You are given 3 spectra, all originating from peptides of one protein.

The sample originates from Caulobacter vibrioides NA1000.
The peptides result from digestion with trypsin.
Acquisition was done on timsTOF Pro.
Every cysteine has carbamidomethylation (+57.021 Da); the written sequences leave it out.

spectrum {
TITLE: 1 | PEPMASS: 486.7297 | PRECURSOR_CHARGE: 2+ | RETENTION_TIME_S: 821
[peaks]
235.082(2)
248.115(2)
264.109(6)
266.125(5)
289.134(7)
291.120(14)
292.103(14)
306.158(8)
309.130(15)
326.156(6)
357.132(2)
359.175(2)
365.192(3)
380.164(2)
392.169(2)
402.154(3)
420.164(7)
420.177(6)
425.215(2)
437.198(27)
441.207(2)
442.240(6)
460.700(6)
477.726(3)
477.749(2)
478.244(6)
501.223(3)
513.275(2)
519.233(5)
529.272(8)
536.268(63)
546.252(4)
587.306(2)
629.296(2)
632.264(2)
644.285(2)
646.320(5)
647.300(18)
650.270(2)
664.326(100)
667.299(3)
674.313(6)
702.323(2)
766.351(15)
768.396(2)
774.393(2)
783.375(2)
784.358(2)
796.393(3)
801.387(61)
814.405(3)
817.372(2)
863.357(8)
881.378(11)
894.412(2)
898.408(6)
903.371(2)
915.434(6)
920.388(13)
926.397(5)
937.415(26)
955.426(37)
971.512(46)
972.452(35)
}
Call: GNHQVMMR (near certain, 99%)
Peak identities:
* 266.13 = int(HQ)
* 289.13 = y2-NH3
* 291.12 = b3-H2O
* 292.10 = b3-NH3
* 306.16 = y2
* 309.13 = b3
* 359.18 = int(QVM)
* 365.19 = int(HQV)
* 420.16 = b4-NH3
* 420.18 = y3-NH3
* 437.20 = y3
* 477.73 = prec-H2O++
* 519.23 = b5-NH3
* 536.27 = y4
* 647.30 = y5-NH3
* 650.27 = b6-NH3
* 664.33 = y5
* 667.30 = b6
* 784.36 = y6-NH3
* 801.39 = y6
* 898.41 = y7-NH3
* 915.43 = y7
* 972.45 = prec
Further peaks fit a co-eluting peptide: RLGDAPGER/2 at m/z 485.76, with b4 442.24, b5 513.28, y5 529.27, b8 796.39, y8 814.41

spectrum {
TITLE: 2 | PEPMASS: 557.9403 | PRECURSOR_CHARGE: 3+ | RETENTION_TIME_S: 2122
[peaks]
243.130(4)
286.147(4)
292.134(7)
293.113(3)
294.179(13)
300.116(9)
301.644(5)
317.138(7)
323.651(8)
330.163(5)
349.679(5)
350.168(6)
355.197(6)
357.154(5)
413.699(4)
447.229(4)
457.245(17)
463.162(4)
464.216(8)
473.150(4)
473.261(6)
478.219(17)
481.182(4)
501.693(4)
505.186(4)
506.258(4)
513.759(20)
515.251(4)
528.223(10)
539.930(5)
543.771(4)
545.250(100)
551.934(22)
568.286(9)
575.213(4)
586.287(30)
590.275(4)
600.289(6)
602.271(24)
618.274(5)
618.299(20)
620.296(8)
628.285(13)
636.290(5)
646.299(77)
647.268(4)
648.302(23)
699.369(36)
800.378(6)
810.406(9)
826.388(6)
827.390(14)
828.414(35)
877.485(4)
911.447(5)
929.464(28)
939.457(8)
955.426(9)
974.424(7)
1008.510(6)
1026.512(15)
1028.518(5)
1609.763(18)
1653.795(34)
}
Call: CRIDTPTELEYFK (near certain, 99%)
Peak identities:
* 293.11 = int(EY)
* 294.18 = y2
* 300.12 = b2-NH3
* 317.14 = b2
* 323.65 = b5++
* 330.16 = int(IDT)
* 413.70 = b7-H2O++
* 457.25 = y3
* 478.22 = b8-H2O++
* 513.76 = y8++
* 528.22 = b4-NH3
* 543.77 = b9++
* 545.25 = b4
* 551.93 = prec-H2O+++
* 568.29 = y4-H2O
* 586.29 = y4
* 618.30 = a5
* 628.29 = b5-H2O
* 646.30 = b5
* 699.37 = y5
* 810.41 = y6-H2O
* 826.39 = b7-H2O
* 828.41 = y6
* 911.45 = y7-H2O
* 929.46 = y7
* 955.43 = b8-H2O
* 1008.51 = y8-H2O
* 1026.51 = y8

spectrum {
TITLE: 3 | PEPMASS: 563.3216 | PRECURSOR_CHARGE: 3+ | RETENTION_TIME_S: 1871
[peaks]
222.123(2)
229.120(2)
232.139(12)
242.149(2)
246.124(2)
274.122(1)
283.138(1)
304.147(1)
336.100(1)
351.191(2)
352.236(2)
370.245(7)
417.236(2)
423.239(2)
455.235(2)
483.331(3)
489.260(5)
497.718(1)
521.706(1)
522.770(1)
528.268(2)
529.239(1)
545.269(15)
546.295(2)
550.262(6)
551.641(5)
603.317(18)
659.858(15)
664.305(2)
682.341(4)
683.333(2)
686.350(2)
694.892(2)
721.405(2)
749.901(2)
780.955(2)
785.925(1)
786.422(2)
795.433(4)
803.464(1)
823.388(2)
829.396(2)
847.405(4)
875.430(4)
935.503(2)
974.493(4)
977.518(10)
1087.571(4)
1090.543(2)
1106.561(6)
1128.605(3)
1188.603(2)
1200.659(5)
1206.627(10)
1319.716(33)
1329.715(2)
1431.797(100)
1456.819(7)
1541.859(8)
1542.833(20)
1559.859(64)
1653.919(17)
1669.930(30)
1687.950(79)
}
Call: KQLIVELYRPTDGR (near certain, 99%)
Peak identities:
* 229.12 = int(VE)
* 232.14 = y2
* 242.15 = int(QL)
* 351.19 = y6++
* 352.24 = b3-H2O
* 370.25 = b3
* 483.33 = b4
* 489.26 = y8++
* 545.27 = y5
* 603.32 = y10++
* 659.86 = y11++
* 847.41 = y7-NH3
* 977.52 = y8
* 1106.56 = y9
* 1188.60 = y10-NH3
* 1431.80 = y12
* 1456.82 = b12
* 1541.86 = y13-H2O
* 1542.83 = y13-NH3
* 1559.86 = y13
* 1687.95 = prec

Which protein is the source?
Aconitate hydratase (acnA, A0A0H3CE29).

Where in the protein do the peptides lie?
GNHQVMMR (713-720), KQLIVELYRPTDGR (846-859), CRIDTPTELEYFK (867-879).

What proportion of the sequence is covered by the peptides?
35 of the 895 residues, or 4%.